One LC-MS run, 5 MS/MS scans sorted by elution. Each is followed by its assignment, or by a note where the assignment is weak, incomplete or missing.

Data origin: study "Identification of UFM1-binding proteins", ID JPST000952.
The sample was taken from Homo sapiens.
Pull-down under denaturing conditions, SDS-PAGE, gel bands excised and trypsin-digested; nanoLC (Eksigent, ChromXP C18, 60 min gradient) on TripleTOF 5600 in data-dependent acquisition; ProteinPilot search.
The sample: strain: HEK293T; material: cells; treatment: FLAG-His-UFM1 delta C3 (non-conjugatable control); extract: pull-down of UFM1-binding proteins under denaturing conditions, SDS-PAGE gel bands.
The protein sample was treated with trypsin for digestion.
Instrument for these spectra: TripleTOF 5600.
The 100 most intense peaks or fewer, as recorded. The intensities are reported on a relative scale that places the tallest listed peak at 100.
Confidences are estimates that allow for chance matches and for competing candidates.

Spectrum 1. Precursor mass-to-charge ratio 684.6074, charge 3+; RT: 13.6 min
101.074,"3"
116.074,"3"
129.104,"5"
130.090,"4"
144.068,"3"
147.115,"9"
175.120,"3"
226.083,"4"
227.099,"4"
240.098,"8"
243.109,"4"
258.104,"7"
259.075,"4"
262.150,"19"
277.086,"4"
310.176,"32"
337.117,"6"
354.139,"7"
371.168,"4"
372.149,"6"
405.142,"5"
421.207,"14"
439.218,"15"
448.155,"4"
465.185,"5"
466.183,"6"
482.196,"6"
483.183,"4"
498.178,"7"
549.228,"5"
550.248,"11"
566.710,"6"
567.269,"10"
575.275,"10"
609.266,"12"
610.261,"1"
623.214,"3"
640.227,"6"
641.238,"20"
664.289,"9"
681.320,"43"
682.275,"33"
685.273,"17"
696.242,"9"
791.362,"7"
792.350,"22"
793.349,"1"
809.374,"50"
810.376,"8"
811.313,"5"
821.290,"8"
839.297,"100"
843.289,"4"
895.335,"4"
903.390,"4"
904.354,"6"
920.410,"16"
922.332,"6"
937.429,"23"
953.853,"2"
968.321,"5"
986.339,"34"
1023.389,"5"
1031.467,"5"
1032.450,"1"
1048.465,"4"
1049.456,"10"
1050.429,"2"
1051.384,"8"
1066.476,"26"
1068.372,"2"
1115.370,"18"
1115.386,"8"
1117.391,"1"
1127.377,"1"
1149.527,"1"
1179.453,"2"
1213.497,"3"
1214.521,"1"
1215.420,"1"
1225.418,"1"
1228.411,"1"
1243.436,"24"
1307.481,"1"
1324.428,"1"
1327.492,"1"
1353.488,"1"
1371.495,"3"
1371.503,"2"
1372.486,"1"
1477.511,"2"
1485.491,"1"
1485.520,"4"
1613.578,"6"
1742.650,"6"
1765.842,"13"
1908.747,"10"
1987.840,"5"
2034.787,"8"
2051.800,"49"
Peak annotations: nothing assigned
Top hit: no peptide assigned

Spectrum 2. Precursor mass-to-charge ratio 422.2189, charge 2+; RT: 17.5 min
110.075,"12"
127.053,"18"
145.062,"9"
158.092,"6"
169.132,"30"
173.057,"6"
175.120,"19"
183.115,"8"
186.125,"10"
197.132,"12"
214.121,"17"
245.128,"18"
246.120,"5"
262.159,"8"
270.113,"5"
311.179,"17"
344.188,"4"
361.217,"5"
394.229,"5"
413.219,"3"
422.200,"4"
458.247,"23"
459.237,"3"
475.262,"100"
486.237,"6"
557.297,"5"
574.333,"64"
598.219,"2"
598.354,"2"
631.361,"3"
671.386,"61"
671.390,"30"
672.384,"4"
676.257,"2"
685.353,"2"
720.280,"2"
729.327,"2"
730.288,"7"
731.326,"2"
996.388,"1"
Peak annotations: 175.120 y1 +R | 361.217 y3 +VS | 475.262 y4 +N | 574.333 y5 +V | 671.386 y6 +P | 173.057 b2 +GD | 270.113 b3 +P | 158.092 y1-NH3 | 245.128 y2-NH3 | 344.188 y3-NH3 | 557.297 y5-NH3 | 145.062 a2 | 413.219 parent-H2O^2 | 186.125 internal VN-CO | 214.121 internal VN | 672.384 y6+i
Top hit: GDPVNVSR
Confidence: firm
Share of listed intensity explained: 62% | Source protein: Protein-glutamine gamma-glutamyltransferase K (TGM1, P22735) | Location: 316-323

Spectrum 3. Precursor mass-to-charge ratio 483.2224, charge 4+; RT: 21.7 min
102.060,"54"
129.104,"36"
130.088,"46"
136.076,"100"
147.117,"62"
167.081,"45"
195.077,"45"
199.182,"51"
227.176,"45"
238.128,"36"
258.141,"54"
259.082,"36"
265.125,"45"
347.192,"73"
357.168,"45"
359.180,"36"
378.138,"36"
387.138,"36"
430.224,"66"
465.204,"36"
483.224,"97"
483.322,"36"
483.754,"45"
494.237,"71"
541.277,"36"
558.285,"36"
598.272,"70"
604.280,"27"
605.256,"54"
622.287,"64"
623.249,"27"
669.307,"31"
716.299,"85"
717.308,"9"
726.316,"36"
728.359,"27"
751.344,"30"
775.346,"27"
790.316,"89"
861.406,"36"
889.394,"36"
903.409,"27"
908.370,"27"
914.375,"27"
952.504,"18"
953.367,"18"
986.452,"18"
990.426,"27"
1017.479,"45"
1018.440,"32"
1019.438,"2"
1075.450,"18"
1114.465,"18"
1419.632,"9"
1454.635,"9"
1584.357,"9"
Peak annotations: 347.192 y3 +AEK | 494.237 y4 +M[+15.9949] | 622.287 y5 +Q | 751.344 y6 +E | 914.375 y7 +Y | 227.176 b2 +IL | 129.104 y1-H2O | 130.088 y1-NH3 | 258.141 y2-H2O | 604.280 y5-H2O | 605.256 y5-NH3 | 1419.632 b11-NH3 | 199.182 a2 | 483.224 parent^4 | 136.076 Imm-Y
Top hit: ILNEM[+15.9949]RDQYEQM[+15.9949]AEK
Confidence: good
Share of listed intensity explained: 35% | Source protein: Keratin, type I cytoskeletal 16 (KRT16, P08779) | Location: 285-299

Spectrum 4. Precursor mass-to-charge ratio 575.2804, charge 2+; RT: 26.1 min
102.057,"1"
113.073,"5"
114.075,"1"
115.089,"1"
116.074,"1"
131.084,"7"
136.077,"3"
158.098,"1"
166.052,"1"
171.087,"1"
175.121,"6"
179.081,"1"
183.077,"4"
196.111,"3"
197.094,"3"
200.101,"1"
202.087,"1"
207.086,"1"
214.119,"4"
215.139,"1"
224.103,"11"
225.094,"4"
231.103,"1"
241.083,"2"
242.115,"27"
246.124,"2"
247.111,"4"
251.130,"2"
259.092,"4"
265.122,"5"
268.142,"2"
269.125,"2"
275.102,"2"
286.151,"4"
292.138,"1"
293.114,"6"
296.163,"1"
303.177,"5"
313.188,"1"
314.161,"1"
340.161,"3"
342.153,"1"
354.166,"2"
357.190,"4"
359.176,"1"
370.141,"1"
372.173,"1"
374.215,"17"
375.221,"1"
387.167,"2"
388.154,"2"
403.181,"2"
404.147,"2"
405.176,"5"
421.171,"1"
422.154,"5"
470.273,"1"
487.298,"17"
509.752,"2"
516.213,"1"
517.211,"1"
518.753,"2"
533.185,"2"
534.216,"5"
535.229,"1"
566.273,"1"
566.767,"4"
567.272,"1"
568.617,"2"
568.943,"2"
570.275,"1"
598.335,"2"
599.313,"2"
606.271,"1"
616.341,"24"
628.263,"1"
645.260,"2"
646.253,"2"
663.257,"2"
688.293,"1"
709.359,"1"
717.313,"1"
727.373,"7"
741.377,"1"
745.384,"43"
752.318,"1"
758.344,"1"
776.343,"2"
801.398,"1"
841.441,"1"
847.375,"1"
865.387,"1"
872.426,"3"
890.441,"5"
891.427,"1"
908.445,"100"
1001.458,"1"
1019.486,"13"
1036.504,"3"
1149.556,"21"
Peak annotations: nothing assigned
Top hit: no peptide assigned

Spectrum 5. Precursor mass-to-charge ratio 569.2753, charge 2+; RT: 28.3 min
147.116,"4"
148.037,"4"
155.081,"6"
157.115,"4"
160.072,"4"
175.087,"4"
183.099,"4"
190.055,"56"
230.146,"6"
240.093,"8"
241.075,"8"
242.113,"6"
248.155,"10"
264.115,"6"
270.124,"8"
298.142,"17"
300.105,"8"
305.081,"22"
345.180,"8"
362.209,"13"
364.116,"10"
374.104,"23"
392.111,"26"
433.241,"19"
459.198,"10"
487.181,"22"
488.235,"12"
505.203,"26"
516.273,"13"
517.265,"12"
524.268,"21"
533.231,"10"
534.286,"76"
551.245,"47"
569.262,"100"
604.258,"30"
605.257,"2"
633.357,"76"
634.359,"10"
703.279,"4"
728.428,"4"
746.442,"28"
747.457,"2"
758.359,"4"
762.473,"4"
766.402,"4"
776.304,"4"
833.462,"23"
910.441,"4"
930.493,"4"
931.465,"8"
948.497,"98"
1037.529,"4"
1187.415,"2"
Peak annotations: 362.209 y3 +NTK | 433.241 y4 +A | 534.286 y5 +T | 633.357 y6 +V | 746.442 y7 +L | 833.462 y8 +S | 948.497 y9 +D | 190.055 b1 +[+42.0106]-M[+15.9949] | 305.081 b2 +D | 392.111 b3 +S | 505.203 b4 +L | 604.258 b5 +V | 230.146 y2-H2O | 345.180 y3-NH3 | 516.273 y5-H2O | 517.265 y5-NH3 | 728.428 y7-H2O | 930.493 y9-H2O | 931.465 y9-NH3 | 374.104 b3-H2O | 487.181 b4-H2O | 364.116 a3 | 605.257 b5+i | 634.359 y6+i
Top hit: [+42.0106]-M[+15.9949]DSLVTANTK
Confidence: firm
Share of listed intensity explained: 65% | Source protein: Serpin B12 (SERPINB12, Q96P63) | Location: 1-10